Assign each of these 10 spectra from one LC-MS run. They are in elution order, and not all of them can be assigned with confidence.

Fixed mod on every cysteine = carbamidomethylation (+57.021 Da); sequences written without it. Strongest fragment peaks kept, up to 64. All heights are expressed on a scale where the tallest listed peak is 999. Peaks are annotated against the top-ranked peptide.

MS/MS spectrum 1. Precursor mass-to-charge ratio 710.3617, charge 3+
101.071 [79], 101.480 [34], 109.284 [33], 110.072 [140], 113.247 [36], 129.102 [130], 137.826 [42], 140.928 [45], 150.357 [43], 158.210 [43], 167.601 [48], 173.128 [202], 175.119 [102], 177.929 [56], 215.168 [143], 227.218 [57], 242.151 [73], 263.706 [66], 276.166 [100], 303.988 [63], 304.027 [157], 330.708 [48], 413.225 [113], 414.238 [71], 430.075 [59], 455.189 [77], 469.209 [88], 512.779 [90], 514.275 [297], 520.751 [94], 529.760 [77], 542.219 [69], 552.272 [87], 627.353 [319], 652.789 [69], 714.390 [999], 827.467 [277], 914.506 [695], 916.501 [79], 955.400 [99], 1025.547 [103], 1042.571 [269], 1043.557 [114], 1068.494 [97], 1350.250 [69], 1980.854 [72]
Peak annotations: 175.119: y1; 276.166: y2; 413.225: y3; 514.275: y4; 627.353: y5; 714.390: y6; 827.467: y7; 414.238: y7++; 914.506: y8; 1042.571: y9; 455.189: b4; 542.219: b5; 1025.547: y9-NH3; 512.779: y9-H2O++; 955.400: b9-H2O; 1068.494: b10-H2O; 242.151: internal-LQ; 101.071: Imm-Q; 110.072: Imm-H
Likeliest peptide: ESTHSKDTSLQSISITHTR selected as M+1
Reliability: 0.99
Other contenders: nothing close
Formula: C87H146N28O34
Cleavages seen: 11 of 18
Observed mass: 2128.063 Da (M+1 peak)

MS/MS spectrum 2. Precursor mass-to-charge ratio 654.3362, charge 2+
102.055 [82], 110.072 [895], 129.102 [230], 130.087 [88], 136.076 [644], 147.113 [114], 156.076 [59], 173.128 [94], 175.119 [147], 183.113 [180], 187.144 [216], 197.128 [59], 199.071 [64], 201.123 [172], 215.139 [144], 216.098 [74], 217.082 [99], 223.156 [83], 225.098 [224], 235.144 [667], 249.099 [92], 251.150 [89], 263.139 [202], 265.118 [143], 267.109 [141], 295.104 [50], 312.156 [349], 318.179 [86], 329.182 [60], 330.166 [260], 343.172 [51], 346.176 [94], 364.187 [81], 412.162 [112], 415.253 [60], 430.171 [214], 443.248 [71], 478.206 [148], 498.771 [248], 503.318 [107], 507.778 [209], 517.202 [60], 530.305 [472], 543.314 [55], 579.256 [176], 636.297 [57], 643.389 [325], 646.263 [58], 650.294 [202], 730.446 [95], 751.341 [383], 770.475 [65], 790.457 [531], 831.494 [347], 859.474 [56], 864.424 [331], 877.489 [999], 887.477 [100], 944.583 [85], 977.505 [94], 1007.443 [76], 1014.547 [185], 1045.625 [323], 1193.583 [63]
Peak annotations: 175.119: y1; 530.305: y5; 643.389: y6; 790.457: y7; 877.489: y8; 1014.547: y9; 507.778: y9++; 430.171: b3; 517.202: b4; 343.172: y3-NH3; 859.474: y8-H2O; 498.771: y9-H2O++; 412.162: b3-H2O; 646.263: b5-H2O; 265.118: a2; 225.098: internal-HS; 249.099: internal-EH-H2O; 267.109: internal-EH; 318.179: internal-FIG; 102.055: Imm-E; 110.072: Imm-H; 136.076: Imm-Y
Likeliest peptide: YEHSFIGLNAR selected as M+1
Reliability: 0.90
Other contenders: nothing close
Formula: C59H87N17O17
Cleavages seen: 6 of 10
Observed mass: 1306.658 Da (M+1 peak)

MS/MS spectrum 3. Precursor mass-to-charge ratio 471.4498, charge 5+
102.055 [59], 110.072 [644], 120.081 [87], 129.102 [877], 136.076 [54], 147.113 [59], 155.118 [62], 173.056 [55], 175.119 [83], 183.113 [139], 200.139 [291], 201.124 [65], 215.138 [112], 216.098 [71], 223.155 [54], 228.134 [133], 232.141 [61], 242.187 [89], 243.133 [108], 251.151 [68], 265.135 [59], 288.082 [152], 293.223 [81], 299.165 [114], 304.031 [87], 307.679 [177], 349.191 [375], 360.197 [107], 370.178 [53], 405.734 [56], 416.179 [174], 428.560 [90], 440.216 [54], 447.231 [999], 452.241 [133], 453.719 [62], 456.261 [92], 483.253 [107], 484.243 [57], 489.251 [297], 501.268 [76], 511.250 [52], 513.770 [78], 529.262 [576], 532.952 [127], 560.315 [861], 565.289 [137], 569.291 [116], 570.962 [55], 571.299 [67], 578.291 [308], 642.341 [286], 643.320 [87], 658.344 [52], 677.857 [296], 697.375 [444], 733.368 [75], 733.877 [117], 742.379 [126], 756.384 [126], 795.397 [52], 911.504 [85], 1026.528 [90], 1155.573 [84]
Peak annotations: 175.119: y1; 232.141: y2; 360.197: y3; 447.231: y4; 560.315: y5; 697.375: y6; 349.191: y6++; 405.734: y7++; 911.504: y8; 456.261: y8++; 1026.528: y9; 513.770: y9++; 1155.573: y10; 578.291: y10++; 428.560: y11+++; 677.857: y12++; 452.241: y12+++; 742.379: y13++; 532.952: y14+++; 570.962: y15+++; 242.187: b2; 529.262: b5; 265.135: b5++; 642.341: b6; 756.384: b7; 569.291: y10-H2O++; 733.368: y13-H2O++; 511.250: b5-H2O; 501.268: a5; 173.056: internal-DG; 183.113: internal-IS-H2O; 200.139: internal-AK; 201.124: internal-IS; 215.138: internal-TL; 216.098: internal-SQ; 223.155: internal-LH-CO; 228.134: internal-IN; 243.133: internal-LE; 251.151: internal-LH; 288.082: internal-DGD; 416.179: internal-KDGD; 102.055: Imm-E; 110.072: Imm-H; 571.299: y15+++ isotope
Likeliest peptide: LKDGDINLEAKEDTLHISQGR selected as M+1
Reliability: 0.99
Other contenders: nothing close
Formula: C99H166N30O36
Cleavages seen: 17 of 20
Observed mass: 2352.213 Da (M+1 peak)

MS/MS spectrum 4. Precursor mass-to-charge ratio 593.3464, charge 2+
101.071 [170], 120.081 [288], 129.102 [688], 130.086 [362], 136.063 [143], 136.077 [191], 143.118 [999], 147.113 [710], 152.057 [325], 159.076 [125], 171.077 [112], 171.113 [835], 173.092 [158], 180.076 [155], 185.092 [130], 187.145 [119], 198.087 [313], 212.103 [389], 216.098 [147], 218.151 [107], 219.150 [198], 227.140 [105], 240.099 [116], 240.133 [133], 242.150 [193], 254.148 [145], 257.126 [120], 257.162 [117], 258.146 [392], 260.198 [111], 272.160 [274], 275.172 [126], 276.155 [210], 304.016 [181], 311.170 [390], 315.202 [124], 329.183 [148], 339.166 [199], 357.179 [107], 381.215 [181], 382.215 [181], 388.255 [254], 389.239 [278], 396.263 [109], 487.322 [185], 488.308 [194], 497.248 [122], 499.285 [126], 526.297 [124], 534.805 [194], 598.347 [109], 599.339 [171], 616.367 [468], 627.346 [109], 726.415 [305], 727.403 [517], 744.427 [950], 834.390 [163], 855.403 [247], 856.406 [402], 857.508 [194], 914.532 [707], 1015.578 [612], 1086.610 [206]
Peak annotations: 147.113: y1; 275.172: y2; 388.255: y3; 487.322: y4; 616.367: y5; 744.427: y6; 857.508: y7; 914.532: y8; 1015.578: y9; 1086.610: y10; 171.113: b2; 272.160: b3; 329.183: b4; 129.102: y1-H2O; 130.086: y1-NH3; 257.162: y2-H2O; 258.146: y2-NH3; 599.339: y5-NH3; 727.403: y6-NH3; 499.285: y9-H2O++; 534.805: y10-H2O++; 254.148: b3-H2O; 311.170: b4-H2O; 143.118: a2; 159.076: internal-TG; 173.092: internal-AT; 242.150: internal-IQ; 357.179: internal-QQ(+0.98)V; 101.071: Imm-Q
Likeliest peptide: VATGIQQ(+0.98)VLQK
Reliability: 0.60
Other contenders: VATGIQQVLQ(+0.98)K (prob. 0.30)
The fragments leave the site open.
Observed mass: 1184.678 Da

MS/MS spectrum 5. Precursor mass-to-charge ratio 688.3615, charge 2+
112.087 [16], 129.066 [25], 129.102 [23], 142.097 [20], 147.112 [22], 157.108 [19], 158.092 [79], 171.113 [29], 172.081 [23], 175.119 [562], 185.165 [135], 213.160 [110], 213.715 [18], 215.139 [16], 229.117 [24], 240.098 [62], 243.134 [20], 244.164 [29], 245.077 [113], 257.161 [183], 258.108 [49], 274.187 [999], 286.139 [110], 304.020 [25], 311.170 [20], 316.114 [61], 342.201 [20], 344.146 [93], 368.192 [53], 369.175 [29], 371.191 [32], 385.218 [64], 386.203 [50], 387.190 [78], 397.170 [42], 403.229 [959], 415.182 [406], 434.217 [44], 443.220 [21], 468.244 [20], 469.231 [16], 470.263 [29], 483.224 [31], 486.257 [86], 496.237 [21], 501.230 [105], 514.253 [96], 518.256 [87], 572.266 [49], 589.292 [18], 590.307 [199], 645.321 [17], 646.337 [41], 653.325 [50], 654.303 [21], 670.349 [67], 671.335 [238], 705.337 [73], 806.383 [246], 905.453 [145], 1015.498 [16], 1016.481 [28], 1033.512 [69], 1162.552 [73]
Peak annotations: 175.119: y1; 274.187: y2; 434.217: y3; 590.307: y5; 705.337: y6; 806.383: y7; 905.453: y8; 1033.512: y9; 1162.552: y10; 213.160: b2; 342.201: b3; 470.263: b4; 157.108: y1-H2O; 158.092: y1-NH3; 257.161: y2-NH3; 1015.498: y9-H2O; 1016.481: y9-NH3; 185.165: a2; 215.139: internal-LE-CO; 240.098: internal-EQ-H2O; 243.134: internal-LE; 258.108: internal-EQ; 371.191: internal-LEQ; 112.087: Imm-R-NH3
Likeliest peptide: VLEQVTN(+0.98)GVCVR selected as M+1
Reliability: 0.90
Other contenders: nothing close
Formula: C57H99N17O20S
Cleavages seen: 9 of 11
Observed mass: 1374.708 Da (M+1 peak)

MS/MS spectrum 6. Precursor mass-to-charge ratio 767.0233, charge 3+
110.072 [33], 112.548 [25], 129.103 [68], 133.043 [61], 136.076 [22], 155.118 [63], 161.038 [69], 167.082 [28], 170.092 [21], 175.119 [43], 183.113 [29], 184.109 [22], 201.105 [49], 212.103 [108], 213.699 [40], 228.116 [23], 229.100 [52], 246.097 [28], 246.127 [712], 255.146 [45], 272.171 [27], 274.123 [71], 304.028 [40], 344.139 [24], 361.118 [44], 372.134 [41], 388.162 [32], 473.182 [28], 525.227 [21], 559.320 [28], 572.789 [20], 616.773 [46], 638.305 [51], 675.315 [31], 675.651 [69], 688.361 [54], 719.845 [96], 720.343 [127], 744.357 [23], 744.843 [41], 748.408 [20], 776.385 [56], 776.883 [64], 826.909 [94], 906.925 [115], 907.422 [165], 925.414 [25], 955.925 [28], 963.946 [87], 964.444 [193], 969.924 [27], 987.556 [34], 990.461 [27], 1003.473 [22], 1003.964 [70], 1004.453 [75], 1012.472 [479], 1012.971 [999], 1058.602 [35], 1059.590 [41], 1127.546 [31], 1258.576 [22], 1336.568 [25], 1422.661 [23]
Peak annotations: 175.119: y1; 272.171: y2; 559.320: y5; 688.361: y6; 572.789: y10++; 638.305: y11++; 719.845: y12++; 776.385: y13++; 826.909: y14++; 906.925: y15++; 963.946: y16++; 1012.472: y17++; 675.315: y17+++; 274.123: b2; 969.924: b16++; 255.146: y2-NH3; 1127.546: y10-NH3; 1258.576: y11-NH3; 1003.473: y17-H2O++; 1003.964: y17-NH3++; 133.043: a1; 246.127: a2; 184.109: internal-PN-CO; 212.103: internal-PN; 372.134: internal-PNC; 473.182: internal-PNCT; 136.076: Imm-Y; 675.651: y17+++ isotope; 720.343: y12++ isotope; 776.883: y13++ isotope; 907.422: y15++ isotope; 964.444: y16++ isotope; 1012.971: y17++ isotope
Likeliest peptide: CIPNCTIYMANRDEVTSPR selected as M+2
Reliability: 0.99
Other contenders: nothing close
Formula: C94H153N29O32S3
Cleavages seen: 13 of 18
Observed mass: 2298.048 Da (M+2 peak)

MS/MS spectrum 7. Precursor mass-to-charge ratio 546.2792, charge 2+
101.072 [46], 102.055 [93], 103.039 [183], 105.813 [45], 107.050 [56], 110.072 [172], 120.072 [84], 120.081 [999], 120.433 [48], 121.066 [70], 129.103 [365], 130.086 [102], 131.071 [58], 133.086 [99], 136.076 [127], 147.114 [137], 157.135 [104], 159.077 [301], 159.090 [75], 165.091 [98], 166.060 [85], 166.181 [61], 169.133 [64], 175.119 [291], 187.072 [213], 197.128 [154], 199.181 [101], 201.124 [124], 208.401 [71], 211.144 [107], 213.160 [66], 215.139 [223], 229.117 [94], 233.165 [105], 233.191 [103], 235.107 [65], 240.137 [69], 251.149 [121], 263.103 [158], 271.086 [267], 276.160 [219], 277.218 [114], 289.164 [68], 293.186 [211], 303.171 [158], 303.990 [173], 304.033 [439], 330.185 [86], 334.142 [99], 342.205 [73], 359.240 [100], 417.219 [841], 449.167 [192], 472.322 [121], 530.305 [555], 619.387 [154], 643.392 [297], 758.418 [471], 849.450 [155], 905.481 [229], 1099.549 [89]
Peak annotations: 175.119: y1; 289.164: y2; 417.219: y4; 530.305: y5; 643.392: y6; 758.418: y7; 905.481: y8; 187.072: b2; 334.142: b3; 449.167: b4; 159.077: a2; 201.124: internal-DL-CO; 229.117: internal-DL; 235.107: internal-FD-CO; 263.103: internal-FD; 342.205: internal-DLL; 120.081: Imm-F
Likeliest peptide: N(+0.98)AFDLLGANR
Reliability: 0.98
Other contenders: nothing close
Formula: C47H74N14O16
Cleavages seen: 7 of 9
Observed mass: 1090.544 Da

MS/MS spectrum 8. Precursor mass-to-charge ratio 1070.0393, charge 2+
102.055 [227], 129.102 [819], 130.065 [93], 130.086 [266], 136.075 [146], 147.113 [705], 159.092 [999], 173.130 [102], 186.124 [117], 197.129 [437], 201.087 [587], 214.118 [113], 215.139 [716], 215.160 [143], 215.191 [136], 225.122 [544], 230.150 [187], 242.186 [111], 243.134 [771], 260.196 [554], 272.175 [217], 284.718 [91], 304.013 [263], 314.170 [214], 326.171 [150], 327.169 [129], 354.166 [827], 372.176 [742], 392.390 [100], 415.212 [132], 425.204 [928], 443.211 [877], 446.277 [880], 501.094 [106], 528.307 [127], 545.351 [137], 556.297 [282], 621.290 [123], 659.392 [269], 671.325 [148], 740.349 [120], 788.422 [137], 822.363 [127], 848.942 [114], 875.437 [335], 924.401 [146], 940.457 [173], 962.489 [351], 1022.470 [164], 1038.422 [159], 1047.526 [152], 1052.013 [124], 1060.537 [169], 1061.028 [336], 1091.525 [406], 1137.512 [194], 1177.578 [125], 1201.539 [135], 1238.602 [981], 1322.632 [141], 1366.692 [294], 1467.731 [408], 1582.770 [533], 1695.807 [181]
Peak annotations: 147.113: y1; 260.196: y2; 446.277: y3; 545.351: y4; 659.392: y5; 788.422: y6; 962.489: y8; 1091.525: y9; 1238.602: y10; 1366.692: y11; 1467.731: y12; 1582.770: y13; 243.134: b2; 372.176: b3; 443.211: b4; 556.297: b5; 671.325: b6; 1047.526: b9; 740.349: b13++; 129.102: y1-H2O; 130.086: y1-NH3; 242.186: y2-H2O; 875.437: y15-NH3++; 225.122: b2-H2O; 354.166: b3-H2O; 425.204: b4-H2O; 102.055: a1; 215.139: a2; 1060.537: parent-H2O++; 1061.028: parent-NH3++; 186.124: internal-NV-CO; 201.087: internal-EA; 214.118: internal-NV; 230.150: internal-TK; 314.170: internal-LEA; 159.092: Imm-W
Likeliest peptide: ELEAIDTKFESSENVWLK selected as M+1
Reliability: 0.99
Other contenders: nothing close
Formula: C96H148N22O33
Cleavages seen: 15 of 17
Observed mass: 2138.064 Da (M+1 peak)

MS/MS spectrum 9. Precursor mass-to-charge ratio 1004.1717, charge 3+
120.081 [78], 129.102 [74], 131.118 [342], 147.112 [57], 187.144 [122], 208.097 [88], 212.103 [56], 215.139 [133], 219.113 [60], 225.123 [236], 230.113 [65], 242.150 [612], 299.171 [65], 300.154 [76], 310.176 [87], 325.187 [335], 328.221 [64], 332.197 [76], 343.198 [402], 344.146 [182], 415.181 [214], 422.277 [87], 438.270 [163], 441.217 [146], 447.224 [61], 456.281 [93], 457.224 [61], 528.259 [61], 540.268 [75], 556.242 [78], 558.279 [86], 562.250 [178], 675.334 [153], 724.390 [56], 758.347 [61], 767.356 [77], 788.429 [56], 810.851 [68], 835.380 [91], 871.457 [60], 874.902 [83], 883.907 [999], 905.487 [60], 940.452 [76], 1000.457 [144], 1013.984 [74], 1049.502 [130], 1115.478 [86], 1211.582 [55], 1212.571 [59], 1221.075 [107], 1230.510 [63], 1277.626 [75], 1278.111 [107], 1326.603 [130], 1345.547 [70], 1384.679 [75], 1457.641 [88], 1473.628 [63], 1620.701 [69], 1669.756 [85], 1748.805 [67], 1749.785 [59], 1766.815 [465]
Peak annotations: 147.112: y1; 310.176: y2; 441.217: y3; 556.242: y4; 344.146: y5++; 1000.457: y8; 1115.478: y9; 1230.510: y10; 1345.547: y11; 1473.628: y12; 1669.756: y14; 835.380: y14++; 1766.815: y15; 883.907: y15++; 940.452: y16++; 1013.984: y17++; 1049.502: y18++; 1221.075: y21++; 1384.679: y24++; 242.150: b2; 343.198: b3; 456.281: b4; 129.102: y1-H2O; 1748.805: y15-H2O; 1749.785: y15-NH3; 874.902: y15-H2O++; 225.123: b2-NH3; 325.187: b3-H2O; 438.270: b4-H2O; 187.144: internal-TL-CO; 212.103: internal-QT-H2O; 215.139: internal-TL; 219.113: internal-AF; 230.113: internal-QT; 300.154: internal-DIA; 328.221: internal-TLI; 332.197: internal-IAF; 415.181: internal-DDIA; 422.277: internal-PPVK; 447.224: internal-DIAF; 120.081: Imm-F
Likeliest peptide: LQTLIDDIAFLPPVKDDDKNAMDMYK selected as M+1
Reliability: 0.99
Other contenders: nothing close
Formula: C134H213N31O43S2
Cleavages seen: 19 of 25
Observed mass: 3009.493 Da (M+1 peak)

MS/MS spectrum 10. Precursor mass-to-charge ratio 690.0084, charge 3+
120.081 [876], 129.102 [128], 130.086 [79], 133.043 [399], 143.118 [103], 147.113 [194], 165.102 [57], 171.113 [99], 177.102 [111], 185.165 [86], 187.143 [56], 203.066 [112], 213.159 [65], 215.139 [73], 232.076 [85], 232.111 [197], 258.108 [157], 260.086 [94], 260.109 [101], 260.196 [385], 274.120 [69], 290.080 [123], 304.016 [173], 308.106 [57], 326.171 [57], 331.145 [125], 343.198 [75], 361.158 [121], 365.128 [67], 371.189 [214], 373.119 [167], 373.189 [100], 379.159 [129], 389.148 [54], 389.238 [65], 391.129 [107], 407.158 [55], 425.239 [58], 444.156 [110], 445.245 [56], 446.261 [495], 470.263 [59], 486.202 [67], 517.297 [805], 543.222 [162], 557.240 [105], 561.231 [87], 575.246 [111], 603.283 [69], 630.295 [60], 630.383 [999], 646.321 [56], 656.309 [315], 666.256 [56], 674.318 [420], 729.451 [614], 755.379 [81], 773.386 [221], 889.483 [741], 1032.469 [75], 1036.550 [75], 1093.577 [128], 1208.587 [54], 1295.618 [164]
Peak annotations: 147.113: y1; 260.196: y2; 389.238: y3; 446.261: y4; 517.297: y5; 630.383: y6; 729.451: y7; 889.483: y8; 445.245: y8++; 1036.550: y9; 1093.577: y10; 1208.587: y11; 1295.618: y12; 171.113: b2; 331.145: b3; 561.231: b5; 674.318: b6; 773.386: b7; 1032.469: b10; 129.102: y1-H2O; 130.086: y1-NH3; 543.222: b5-H2O; 656.309: b6-H2O; 755.379: b7-H2O; 143.118: a2; 646.321: a6; 185.165: internal-LV-CO; 187.143: internal-TL-CO; 203.066: internal-SN(+0.98); 213.159: internal-LV; 215.139: internal-TL; 232.076: internal-AC; 232.111: internal-CV-CO; 258.108: internal-AGE; 260.086: internal-SN(+0.98)G; 260.109: internal-CV; 290.080: internal-CE; 308.106: internal-FC; 365.128: internal-GFC; 373.119: internal-CET-H2O; 373.189: internal-CVI; 391.129: internal-CET; 407.158: internal-SN(+0.98)GF; 120.081: Imm-F; 133.043: Imm-C(cam)
Likeliest peptide: VACETLVSN(+0.98)GFCVIAGELK
Reliability: 0.98
Other contenders: nothing close
Formula: C89H146N22O30S2
Cleavages seen: 16 of 18
Observed mass: 2067.003 Da

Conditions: Derived from Helicobacter cinaedi CCUG 18818 = ATCC BAA-847. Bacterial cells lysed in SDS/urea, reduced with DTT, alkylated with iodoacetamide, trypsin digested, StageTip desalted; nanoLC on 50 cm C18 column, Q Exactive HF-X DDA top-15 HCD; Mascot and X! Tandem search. Recorded for this sample: strain: ATCC BAA-847. The proteins had been digested by trypsin.